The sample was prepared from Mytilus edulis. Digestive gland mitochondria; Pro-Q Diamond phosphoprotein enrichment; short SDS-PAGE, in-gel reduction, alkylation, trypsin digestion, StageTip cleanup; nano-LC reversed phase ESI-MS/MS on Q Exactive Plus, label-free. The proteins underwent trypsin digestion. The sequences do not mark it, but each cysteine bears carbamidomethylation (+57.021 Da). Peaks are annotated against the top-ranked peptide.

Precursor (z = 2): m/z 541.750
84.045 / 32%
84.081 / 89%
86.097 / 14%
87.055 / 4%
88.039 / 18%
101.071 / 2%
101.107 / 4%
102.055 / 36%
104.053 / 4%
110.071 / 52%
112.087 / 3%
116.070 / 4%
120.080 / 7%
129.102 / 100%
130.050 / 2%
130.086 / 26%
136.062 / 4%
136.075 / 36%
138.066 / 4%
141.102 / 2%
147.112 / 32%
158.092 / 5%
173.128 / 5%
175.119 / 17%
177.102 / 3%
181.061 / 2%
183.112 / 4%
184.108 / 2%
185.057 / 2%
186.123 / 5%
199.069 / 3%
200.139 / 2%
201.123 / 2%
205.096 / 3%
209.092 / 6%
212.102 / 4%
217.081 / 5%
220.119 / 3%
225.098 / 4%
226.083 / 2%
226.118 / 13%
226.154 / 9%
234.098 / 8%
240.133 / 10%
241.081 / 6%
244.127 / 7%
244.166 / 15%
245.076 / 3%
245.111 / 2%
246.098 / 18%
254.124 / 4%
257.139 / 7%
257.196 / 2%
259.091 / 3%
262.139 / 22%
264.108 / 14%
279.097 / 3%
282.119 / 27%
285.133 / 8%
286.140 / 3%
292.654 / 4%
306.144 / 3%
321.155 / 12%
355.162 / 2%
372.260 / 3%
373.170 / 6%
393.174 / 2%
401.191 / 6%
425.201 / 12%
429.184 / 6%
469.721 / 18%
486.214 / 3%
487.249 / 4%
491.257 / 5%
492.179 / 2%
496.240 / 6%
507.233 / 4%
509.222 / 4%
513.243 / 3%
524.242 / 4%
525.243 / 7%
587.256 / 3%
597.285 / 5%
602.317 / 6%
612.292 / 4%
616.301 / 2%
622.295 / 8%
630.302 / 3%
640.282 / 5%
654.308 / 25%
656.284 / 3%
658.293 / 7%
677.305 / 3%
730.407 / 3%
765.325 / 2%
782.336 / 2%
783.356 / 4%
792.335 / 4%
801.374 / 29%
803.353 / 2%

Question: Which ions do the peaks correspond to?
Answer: 147.112 [y1] | 262.139 [y2] | 425.201 [y3] | 496.240 [y4] | 597.285 [y5] | 654.308 [y6] | 801.374 [y7] | 401.191 [y7 2+] | 469.721 [y8 2+] | 282.119 [b3] | 429.184 [b4] | 587.256 [b6] | 658.293 [b7] | 129.102 [y1-H2O] | 130.086 [y1-NH3] | 244.127 [y2-H2O] | 245.111 [y2-NH3] | 264.108 [b3-H2O] | 640.282 [b7-H2O] | 803.353 [b8-H2O] | 254.124 [a3] | 630.302 [a7] | 306.144 [internal FGT] | 393.174 [internal GTAY] | 84.081 [imm(K-NH3)] | 88.039 [imm(D)] | 101.107 [imm(K)] | 110.071 [imm(H)] | 120.080 [imm(F)] | 136.075 [imm(Y)]

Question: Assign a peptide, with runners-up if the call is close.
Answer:
#1 GSHFGTAYDK (confidence 99%)

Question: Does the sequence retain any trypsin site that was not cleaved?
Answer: There are none.

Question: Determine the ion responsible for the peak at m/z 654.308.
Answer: The peak at m/z 654.308 is y6: the last 6 residues (GTAYDK), charge 1+.

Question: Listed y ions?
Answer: y1, y2, y3, y4, y5, y6, y7 and y8.

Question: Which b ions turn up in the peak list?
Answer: b3, b4, b6 and b7.